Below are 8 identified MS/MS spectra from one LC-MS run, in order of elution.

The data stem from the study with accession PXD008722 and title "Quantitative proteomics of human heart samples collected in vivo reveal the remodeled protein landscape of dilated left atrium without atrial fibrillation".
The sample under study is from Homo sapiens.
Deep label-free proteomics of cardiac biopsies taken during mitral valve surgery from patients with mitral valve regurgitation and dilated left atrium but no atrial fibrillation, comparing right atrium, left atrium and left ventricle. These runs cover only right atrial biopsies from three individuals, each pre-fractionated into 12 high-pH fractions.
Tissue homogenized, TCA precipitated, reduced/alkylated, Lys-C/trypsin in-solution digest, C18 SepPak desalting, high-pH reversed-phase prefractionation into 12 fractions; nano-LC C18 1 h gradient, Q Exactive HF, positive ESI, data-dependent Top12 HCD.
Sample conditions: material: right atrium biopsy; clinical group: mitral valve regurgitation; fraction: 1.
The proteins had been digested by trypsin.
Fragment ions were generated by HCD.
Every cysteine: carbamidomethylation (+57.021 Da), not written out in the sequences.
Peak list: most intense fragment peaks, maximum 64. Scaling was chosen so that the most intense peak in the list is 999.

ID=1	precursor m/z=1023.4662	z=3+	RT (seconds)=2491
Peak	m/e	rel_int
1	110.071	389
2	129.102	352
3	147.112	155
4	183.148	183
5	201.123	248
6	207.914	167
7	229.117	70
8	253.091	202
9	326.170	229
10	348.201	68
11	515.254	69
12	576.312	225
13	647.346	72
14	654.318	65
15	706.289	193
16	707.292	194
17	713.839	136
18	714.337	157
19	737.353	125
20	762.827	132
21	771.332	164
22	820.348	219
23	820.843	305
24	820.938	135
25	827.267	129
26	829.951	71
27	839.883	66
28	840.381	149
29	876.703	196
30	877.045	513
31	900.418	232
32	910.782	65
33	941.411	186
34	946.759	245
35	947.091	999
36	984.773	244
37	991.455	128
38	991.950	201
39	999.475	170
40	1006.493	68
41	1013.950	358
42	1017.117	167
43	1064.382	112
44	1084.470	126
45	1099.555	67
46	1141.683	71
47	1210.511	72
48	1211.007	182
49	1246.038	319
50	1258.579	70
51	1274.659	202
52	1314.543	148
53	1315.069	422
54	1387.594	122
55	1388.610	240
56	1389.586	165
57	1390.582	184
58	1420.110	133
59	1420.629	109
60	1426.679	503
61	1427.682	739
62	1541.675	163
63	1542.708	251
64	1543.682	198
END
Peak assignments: {"110.071": "H immonium", "129.102": "y1-H2O", "147.112": "y1", "201.123": "a2", "229.117": "b2", "326.170": "b3", "348.201": "internal PIH", "576.312": "b5", "647.346": "b6", "713.839": "y12++", "714.337": "y12++ M+1", "737.353": "y6", "762.827": "b13++", "820.348": "b14++", "820.843": "b14++ M+1", "839.883": "y14++", "840.381": "y14++ M+1", "900.418": "y7", "999.475": "y8", "1258.579": "y10", "1387.594": "b12", "1426.679": "y12", "1427.682": "y12 M+1", "1541.675": "y13"}
Sequences that fit:
#1 DLPIHACSYCGIHDPACVVYCNTSKK as its M+3 isotope (0.90)
Modifications: only the fixed ones
Intensity explained: 39%
Backbone bonds with an ion: 12 of 25
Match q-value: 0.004
Protein match: Regulator of nonsense transcripts 1 (UPF1, Q92900)
Residues: 117-142

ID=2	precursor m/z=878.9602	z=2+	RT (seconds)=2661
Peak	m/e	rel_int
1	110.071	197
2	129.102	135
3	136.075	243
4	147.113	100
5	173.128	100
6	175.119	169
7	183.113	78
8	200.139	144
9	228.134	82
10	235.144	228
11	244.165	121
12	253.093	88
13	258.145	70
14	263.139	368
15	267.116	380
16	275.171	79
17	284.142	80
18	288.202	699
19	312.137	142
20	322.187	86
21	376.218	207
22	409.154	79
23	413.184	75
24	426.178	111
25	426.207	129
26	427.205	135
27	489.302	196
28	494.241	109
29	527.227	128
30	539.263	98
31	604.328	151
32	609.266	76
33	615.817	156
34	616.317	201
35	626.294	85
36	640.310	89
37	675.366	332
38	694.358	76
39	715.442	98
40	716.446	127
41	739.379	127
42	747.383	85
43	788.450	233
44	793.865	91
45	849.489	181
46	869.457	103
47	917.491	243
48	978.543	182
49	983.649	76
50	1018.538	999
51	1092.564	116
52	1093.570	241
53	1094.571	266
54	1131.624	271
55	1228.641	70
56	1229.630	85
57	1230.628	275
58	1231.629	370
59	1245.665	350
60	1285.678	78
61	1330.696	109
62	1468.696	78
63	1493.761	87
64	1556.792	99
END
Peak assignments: {"110.071": "H immonium", "136.075": "Y immonium", "175.119": "y1", "235.144": "a2", "263.139": "b2", "288.202": "y2", "426.207": "b3", "715.442": "y6", "716.446": "y6 M+1", "1092.564": "y9", "1093.570": "y9 M+1", "1094.571": "y9 M+2", "1229.630": "y10", "1230.628": "y10 M+1", "1231.629": "y10 M+2"}
Sequences that fit:
#1 VYYVHDFDALKDIR as its M+3 isotope (0.90)
Modifications: none
Intensity explained: 33%
Backbone bonds with an ion: 7 of 13
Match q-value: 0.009
Protein match: Collagen alpha-6(VI) chain (COL6A6, A6NMZ7)
Residues: 590-603

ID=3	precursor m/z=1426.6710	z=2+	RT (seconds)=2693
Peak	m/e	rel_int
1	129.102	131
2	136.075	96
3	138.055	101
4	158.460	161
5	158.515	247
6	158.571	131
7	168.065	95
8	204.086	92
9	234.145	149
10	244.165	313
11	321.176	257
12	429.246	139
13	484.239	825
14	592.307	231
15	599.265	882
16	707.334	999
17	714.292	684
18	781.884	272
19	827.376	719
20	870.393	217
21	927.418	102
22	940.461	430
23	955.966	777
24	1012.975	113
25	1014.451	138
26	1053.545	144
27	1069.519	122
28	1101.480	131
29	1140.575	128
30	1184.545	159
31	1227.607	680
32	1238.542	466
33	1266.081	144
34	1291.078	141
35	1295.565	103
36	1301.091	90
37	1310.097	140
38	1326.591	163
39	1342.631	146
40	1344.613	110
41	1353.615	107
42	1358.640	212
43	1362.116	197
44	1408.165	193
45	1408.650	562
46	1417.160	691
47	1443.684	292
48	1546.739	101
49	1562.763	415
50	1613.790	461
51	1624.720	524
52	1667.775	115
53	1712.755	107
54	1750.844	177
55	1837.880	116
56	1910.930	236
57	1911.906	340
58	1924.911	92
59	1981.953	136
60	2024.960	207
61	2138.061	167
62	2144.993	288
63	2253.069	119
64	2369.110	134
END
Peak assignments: {"129.102": "y1-H2O", "136.075": "Y immonium", "234.145": "y2", "321.176": "y3", "429.246": "b5", "484.239": "y4", "592.307": "b6", "599.265": "y5", "707.334": "b7", "714.292": "y6", "827.376": "y7", "870.393": "b8", "927.418": "b9", "940.461": "y8", "1012.975": "b20++", "1014.451": "b10", "1053.545": "y9", "1069.519": "b21++", "1101.480": "b11", "1140.575": "y10", "1184.545": "b23++", "1227.607": "y11", "1238.542": "b12", "1266.081": "b24++", "1291.078": "y24++", "1295.565": "b13", "1301.091": "b25-NH3++", "1326.591": "y25++", "1342.631": "y12", "1353.615": "y26-NH3++", "1362.116": "y26++", "1408.650": "b14", "1417.160": "prec-H2O++", "1443.684": "y13", "1613.790": "y15", "1624.720": "b16", "1750.844": "y16", "1837.880": "y17", "1924.911": "y18", "2024.960": "b20", "2144.993": "y20", "2253.069": "b22"}
Sequences that fit:
#1 KAASAYDYGSSHGLTDSSLLLDDYSSK as its M+1 isotope (0.99)
Modifications: none
Intensity explained: 73%
Backbone bonds with an ion: 24 of 26
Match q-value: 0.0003
Protein match: Myomesin-1 (MYOM1, P52179)
Residues: 85-111

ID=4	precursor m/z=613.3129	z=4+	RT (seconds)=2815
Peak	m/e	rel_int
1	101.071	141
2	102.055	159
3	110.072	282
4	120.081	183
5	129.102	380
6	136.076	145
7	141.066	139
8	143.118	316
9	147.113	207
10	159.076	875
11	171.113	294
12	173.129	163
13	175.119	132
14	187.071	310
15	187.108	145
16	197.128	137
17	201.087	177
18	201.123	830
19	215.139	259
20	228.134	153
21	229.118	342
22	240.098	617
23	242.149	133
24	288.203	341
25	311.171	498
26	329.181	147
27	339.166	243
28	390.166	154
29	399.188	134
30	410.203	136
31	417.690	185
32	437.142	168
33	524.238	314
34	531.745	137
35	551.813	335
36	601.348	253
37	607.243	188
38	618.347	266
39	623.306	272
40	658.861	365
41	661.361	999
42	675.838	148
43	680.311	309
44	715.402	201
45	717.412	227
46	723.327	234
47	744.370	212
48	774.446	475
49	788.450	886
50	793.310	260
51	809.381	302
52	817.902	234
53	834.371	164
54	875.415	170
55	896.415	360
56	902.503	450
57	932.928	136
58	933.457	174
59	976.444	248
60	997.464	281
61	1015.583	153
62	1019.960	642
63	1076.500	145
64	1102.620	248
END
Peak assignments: {"101.071": "Q immonium", "102.055": "E immonium", "110.072": "H immonium", "129.102": "y1-H2O", "147.113": "y1", "159.076": "a2", "187.071": "b2", "311.171": "internal SLQ-H2O", "329.181": "internal SLQ", "551.813": "y10++", "601.348": "y11++", "607.243": "internal PDHQE", "658.861": "y12++", "661.361": "y6", "715.402": "y13++", "774.446": "y7", "793.310": "b7", "902.503": "y8", "1015.583": "y9", "1102.620": "y10"}
Sequences that fit:
#1 DAPDHQELNLDVSLQLPSRSSK as its M+1 isotope (0.98)
Modifications: none
Intensity explained: 38%
Backbone bonds with an ion: 11 of 21
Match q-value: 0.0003
Protein match: Complement C3 (C3, P01024)
Residues: 1285-1306

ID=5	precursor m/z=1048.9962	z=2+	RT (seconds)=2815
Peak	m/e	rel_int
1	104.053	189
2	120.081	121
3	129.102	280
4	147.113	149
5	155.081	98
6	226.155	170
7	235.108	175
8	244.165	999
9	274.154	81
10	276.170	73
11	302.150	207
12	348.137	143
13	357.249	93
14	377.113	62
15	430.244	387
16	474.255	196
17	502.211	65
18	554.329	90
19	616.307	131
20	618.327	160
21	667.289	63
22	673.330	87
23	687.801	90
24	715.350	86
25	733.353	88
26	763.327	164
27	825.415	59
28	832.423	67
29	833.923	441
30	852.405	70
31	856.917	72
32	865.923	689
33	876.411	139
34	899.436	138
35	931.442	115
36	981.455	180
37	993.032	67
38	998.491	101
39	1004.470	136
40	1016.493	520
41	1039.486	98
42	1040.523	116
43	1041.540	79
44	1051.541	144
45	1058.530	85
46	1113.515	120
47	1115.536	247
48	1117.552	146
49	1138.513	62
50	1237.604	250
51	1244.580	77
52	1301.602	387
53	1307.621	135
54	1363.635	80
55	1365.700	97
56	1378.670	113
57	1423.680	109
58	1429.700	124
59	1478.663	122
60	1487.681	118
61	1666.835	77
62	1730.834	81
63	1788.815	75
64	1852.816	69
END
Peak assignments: {"104.053": "M immonium", "120.081": "F immonium", "129.102": "y1-H2O", "147.113": "y1", "155.081": "internal PG", "226.155": "y2-H2O", "235.108": "b2", "244.165": "y2", "276.170": "internal FK", "302.150": "internal PGF", "348.137": "b3-H2O", "357.249": "y3", "377.113": "internal DM(ox)N", "430.244": "internal PGFK", "502.211": "b5-H2O", "554.329": "y5-CH4SO", "616.307": "internal PGFKGE", "618.327": "y5", "667.289": "b6", "715.350": "y13++", "733.353": "y6", "832.423": "y7", "833.923": "y16-CH4SO++", "852.405": "b8", "856.917": "y16-H2O++", "865.923": "y16++", "931.442": "y17++", "981.455": "b9", "1016.493": "prec-CH4SO++", "1039.486": "prec-H2O++", "1051.541": "y10-CH4SO", "1115.536": "y10", "1237.604": "y12-CH4SO", "1244.580": "y11", "1301.602": "y12", "1363.635": "b13", "1365.700": "y13-CH4SO", "1429.700": "y13", "1478.663": "b14", "1666.835": "y16-CH4SO", "1730.834": "y16", "1788.815": "b17-CH4SO", "1852.816": "b17"}
Sequences that fit:
#1 FSMPGFKGEGPEVDM(ox)NLPK as its M+1 isotope (0.99)
Modifications: oxidation on M15
Intensity explained: 77%
Backbone bonds with an ion: 12 of 18
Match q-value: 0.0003
Protein match: Neuroblast differentiation-associated protein AHNAK (AHNAK, Q09666)
Residues: 1518-1536

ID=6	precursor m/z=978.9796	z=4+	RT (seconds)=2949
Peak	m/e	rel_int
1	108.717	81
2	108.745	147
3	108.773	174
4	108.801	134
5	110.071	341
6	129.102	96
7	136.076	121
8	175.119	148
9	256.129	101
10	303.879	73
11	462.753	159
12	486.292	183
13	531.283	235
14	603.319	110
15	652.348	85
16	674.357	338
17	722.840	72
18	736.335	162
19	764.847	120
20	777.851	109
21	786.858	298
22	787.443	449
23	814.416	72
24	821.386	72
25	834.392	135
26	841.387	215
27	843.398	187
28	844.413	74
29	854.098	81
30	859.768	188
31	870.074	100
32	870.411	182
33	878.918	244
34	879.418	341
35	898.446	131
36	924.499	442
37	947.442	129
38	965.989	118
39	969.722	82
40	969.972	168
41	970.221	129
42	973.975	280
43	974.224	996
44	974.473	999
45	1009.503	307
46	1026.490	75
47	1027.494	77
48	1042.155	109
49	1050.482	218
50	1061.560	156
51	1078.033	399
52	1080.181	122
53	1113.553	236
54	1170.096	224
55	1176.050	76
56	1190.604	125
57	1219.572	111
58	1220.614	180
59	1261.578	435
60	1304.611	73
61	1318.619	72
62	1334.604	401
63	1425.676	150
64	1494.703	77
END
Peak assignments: {"110.071": "H immonium", "175.119": "y1", "462.753": "y8++", "531.283": "y9++", "603.319": "y5", "652.348": "y11++", "674.357": "y6", "736.335": "b12++", "777.851": "b13-H2O++", "786.858": "b13++", "787.443": "y7", "834.392": "b14-H2O++", "843.398": "b14++", "859.768": "y22+++", "870.074": "b22+++", "870.411": "b15-NH3++", "878.918": "b15++", "879.418": "b15++ M+1", "924.499": "y8", "947.442": "b16++", "965.989": "y16++", "973.975": "prec-H2O++++", "974.224": "prec-NH3++++", "974.473": "prec-NH3++++ M+1", "1009.503": "y17++", "1042.155": "b26+++", "1061.560": "y9", "1078.033": "y18++", "1113.553": "y19++", "1170.096": "y20++", "1176.050": "b20++", "1190.604": "y10", "1219.572": "b10", "1220.614": "y21++", "1304.611": "b22++", "1334.604": "b11", "1425.676": "b24++"}
Sequences that fit:
#1 EVCRDFAVLEDHTLAHSLQEQEIEHHLASNVQR as its M+2 isotope (0.99)
Modifications: only the fixed ones
Intensity explained: 73%
Backbone bonds with an ion: 17 of 32
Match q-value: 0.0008
Protein match: Coiled-coil domain-containing protein 50 (CCDC50, Q8IVM0)
Residues: 16-48

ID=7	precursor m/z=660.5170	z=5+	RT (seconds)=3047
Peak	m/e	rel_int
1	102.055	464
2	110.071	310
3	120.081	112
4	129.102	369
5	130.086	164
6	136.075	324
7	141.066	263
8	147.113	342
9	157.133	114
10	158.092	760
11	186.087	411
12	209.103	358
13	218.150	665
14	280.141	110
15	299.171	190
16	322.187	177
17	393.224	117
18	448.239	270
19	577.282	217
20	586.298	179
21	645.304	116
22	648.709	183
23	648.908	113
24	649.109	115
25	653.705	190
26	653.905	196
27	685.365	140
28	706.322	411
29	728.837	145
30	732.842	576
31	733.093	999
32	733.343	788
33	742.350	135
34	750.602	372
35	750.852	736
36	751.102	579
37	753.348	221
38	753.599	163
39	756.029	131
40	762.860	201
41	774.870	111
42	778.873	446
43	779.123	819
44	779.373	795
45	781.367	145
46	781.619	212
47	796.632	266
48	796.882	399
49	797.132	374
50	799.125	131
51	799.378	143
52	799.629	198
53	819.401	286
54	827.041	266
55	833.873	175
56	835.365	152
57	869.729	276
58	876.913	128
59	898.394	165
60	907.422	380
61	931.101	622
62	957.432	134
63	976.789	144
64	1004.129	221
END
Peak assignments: {"102.055": "E immonium", "110.071": "H immonium", "129.102": "y1-H2O", "130.086": "y1-NH3", "136.075": "Y immonium", "147.113": "y1", "158.092": "a2", "186.087": "b2", "218.150": "y2", "280.141": "y5-H2O++", "299.171": "b3", "322.187": "internal LAH", "393.224": "internal ALAH", "448.239": "y4", "577.282": "y5", "706.322": "y6", "762.860": "y12++", "819.401": "y13++", "827.041": "y20+++", "835.365": "y7", "869.729": "y21+++", "876.913": "y14++", "907.422": "y22+++", "931.101": "y23+++", "976.789": "y24+++"}
Sequences that fit:
#1 NALAHALQSARHDCDLLREQYEEETEAK as its M+1 isotope (0.99)
Modifications: only the fixed ones
Intensity explained: 40%
Backbone bonds with an ion: 16 of 27
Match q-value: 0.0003

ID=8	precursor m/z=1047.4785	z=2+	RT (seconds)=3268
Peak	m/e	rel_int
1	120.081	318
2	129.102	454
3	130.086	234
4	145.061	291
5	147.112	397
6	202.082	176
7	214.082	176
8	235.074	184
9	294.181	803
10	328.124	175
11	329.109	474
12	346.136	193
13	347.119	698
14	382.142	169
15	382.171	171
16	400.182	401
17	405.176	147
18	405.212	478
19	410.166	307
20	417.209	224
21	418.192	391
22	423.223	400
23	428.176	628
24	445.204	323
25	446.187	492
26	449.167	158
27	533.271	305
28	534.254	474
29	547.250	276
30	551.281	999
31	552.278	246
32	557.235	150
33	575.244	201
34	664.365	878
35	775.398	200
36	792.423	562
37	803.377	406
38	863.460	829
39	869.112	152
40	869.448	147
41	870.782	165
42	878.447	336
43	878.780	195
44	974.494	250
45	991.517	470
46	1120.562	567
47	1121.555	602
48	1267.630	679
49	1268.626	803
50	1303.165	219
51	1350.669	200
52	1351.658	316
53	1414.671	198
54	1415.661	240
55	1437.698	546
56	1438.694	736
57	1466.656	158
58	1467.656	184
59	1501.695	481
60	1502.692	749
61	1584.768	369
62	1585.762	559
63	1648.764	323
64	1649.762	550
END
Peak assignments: {"120.081": "F immonium", "129.102": "y1-H2O", "130.086": "y1-NH3", "145.061": "b2", "147.112": "y1", "214.082": "b3-H2O", "235.074": "internal SM(ox)", "294.181": "y2", "329.109": "b4-H2O", "347.119": "b4", "382.142": "internal FSM(ox)", "405.176": "internal FEQ", "405.212": "y3-H2O", "418.192": "a5", "423.223": "y3", "428.176": "b5-H2O", "446.187": "b5", "533.271": "y4-H2O", "534.254": "y4-NH3", "551.281": "y4", "575.244": "b6-H2O", "664.365": "y5", "775.398": "y6-NH3", "792.423": "y6", "863.460": "y7", "974.494": "y8-NH3", "991.517": "y8", "1120.562": "y9", "1267.630": "y10", "1268.626": "y10 M+1", "1350.669": "y11-CH4SO", "1414.671": "y11", "1437.698": "y12-CH4SO", "1438.694": "y12-CH4SO M+1", "1501.695": "y12", "1502.692": "y12 M+1", "1584.768": "y13-CH4SO", "1585.762": "y13-CH4SO M+1", "1648.764": "y13", "1649.762": "y13 M+1"}
Sequences that fit:
#1 GSSN(deam)VFSM(ox)FEQAQIQEFK (0.90)
Modifications: deamidation on N4 and oxidation on M8
Intensity explained: 76%
Backbone bonds with an ion: 15 of 17
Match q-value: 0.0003
Protein match: Myosin regulatory light chain 2, atrial isoform (MYL7, Q01449)
Residues: 21-38